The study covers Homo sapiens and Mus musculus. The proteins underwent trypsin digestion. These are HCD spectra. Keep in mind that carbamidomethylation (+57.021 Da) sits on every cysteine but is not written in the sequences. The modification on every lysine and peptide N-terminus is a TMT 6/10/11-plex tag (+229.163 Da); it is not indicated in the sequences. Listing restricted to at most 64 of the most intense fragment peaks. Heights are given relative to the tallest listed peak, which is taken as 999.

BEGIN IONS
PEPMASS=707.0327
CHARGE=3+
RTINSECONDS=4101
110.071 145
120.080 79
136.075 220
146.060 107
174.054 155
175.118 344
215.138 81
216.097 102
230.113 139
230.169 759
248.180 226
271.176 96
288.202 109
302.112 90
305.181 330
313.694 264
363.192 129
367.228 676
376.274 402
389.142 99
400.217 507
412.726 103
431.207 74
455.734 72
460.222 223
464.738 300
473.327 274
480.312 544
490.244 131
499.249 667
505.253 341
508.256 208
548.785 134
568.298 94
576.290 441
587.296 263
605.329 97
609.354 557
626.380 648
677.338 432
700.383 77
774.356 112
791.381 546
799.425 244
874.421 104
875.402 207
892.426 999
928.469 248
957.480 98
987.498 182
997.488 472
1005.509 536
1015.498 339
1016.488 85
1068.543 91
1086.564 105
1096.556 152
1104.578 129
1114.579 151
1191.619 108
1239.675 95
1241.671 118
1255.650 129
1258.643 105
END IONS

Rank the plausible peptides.
HIEW[Trp->Kynurenin]ESVLTNTAGCLR (0.90)

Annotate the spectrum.
y1 = 175.118, y2 = 288.202, y4 = 505.253, y5 = 576.290, y6 = 677.338, y7 = 791.381, y8 = 892.426, y9 = 1005.509, y10 = 1104.578, y11 = 1191.619, b1 = 367.228, b2 = 480.312, b3 = 609.354, b3^2+ = 305.181, b4 = 799.425, b4^2+ = 400.217, b5 = 928.469, b5^2+ = 464.738, b6 = 1015.498, b6^2+ = 508.256, b7 = 1114.579, y2-17 = 271.176, y3-17 = 431.207, y7-17 = 774.356, y8-18 = 874.421, y8-17 = 875.402, y9-18 = 987.498, y10-18 = 1086.564, b5-18^2+ = 455.734, b6-18 = 997.488, b6-18^2+ = 499.249, b7-18 = 1096.556, b7-18^2+ = 548.785, b8-18^2+ = 605.329, LT internal = 215.138, TN internal = 216.097, TAG internal = 230.113, Imm-H = 110.071, cleaved tag = 230.169

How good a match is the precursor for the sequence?
The error is +1.5 ppm, given a calculated m/z of 707.0316.

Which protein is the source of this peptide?
Catenin delta-1 (CTNND1, O60716, Homo sapiens), residues 520 to 535 (other genes whose proteins hold it: 3).